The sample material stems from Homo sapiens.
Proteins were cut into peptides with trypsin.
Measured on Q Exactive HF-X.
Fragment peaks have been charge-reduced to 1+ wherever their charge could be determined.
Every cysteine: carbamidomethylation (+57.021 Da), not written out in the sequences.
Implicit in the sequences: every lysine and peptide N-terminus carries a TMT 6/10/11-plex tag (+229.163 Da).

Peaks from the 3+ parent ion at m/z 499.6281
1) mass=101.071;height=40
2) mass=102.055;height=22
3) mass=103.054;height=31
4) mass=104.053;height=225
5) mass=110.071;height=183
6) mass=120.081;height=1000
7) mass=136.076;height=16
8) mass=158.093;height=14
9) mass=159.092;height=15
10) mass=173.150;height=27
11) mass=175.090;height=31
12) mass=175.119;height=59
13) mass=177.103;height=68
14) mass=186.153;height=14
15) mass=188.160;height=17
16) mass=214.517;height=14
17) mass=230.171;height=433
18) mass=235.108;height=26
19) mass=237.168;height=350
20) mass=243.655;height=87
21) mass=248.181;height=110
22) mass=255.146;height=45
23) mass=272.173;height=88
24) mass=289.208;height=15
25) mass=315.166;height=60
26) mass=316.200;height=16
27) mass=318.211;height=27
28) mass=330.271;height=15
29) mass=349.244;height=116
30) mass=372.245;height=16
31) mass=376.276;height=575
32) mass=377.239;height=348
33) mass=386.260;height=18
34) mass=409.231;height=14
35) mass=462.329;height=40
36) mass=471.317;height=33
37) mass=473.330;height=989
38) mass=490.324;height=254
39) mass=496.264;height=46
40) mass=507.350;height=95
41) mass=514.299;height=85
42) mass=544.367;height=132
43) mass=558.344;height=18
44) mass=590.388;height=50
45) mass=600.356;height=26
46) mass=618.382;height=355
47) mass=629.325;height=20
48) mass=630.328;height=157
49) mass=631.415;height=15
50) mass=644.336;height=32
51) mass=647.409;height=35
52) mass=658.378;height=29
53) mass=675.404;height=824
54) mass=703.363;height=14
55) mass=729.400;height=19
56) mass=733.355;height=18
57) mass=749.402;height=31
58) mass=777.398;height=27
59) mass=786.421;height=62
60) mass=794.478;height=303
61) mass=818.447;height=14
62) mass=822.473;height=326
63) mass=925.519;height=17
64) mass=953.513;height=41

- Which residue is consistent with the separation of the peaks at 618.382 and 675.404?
  The gap is 57.022, which matches glycine (G), residue mass 57.021.

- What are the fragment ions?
  y1 = 376.276, y2 = 473.330, y2^2 = 237.168, y3 = 544.367, b1 = 377.239, b2 = 490.324, b3 = 618.382, b4 = 675.404, b5 = 822.473, b6 = 953.513, b4-NH3 = 658.378, a1 = 349.244, a2 = 462.329, a3 = 590.388, a4 = 647.409, a5 = 794.478, a6 = 925.519, Imm-Q = 101.071, Imm-M = 104.053, Imm-F = 120.081, cleaved tag = 230.171

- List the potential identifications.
  1) FLQGFMAPK (very high)